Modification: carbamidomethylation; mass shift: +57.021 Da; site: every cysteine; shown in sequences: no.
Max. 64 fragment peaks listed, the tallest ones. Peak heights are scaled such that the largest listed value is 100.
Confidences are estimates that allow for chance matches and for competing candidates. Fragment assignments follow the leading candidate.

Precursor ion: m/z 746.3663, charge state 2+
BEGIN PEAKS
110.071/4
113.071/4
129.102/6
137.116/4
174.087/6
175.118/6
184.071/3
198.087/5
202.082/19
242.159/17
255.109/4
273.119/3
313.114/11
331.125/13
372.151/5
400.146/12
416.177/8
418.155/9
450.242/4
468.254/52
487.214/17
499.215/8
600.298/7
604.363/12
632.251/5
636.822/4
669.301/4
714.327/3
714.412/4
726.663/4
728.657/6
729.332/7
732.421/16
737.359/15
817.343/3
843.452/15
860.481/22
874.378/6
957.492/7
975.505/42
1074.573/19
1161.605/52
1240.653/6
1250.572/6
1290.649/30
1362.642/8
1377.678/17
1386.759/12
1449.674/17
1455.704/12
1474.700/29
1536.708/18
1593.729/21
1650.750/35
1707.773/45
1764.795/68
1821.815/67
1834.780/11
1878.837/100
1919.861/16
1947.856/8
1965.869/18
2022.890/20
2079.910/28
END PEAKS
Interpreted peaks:
y2 242.16
y4 468.25
y5 604.36
y7 732.42
y8 860.48
y9 975.51
y10 1074.57
y11 1161.61
y12 1290.65
y13 1377.68
b2 202.08
b3 331.13
b4 418.16
b6 632.25
b12 1250.57
b13++ 669.30
y1-H2O 137.12
y4-H2O 450.24
y7-H2O 714.41
y8-NH3 843.45
y9-H2O 957.49
y12-H2O++ 636.82
b2-H2O 184.07
b3-H2O 313.11
b4-H2O 400.15
b5-H2O 499.22
a2 174.09
precursor-H2O++ 737.36
internal-DQGA 372.15
Best match: NSESVDQGAK(+8.01)PESK(+8.01)
Probability correct: 0.99
Could also be: none
Elemental formula: C47[13C]12H98N14[15N]4O26 | Precursor mass error: -0.2 ppm | Intensity explained: 41% | Backbone bonds with an ion: 11 of 13 | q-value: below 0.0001 | Protein match: Protein FAM114A2 (FAM114A2, Q9NRY5) | Protein positions: 29-42 | Organism: Homo sapiens | Measured neutral mass: 1490.718 Da

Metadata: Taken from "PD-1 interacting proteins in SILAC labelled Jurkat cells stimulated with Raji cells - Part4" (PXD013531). This one is from Homo sapiens. Peptides were generated by digestion with trypsin. MS/MS acquired on Orbitrap Fusion Lumos. Charge deconvolution was applied to those fragments whose charge was readable.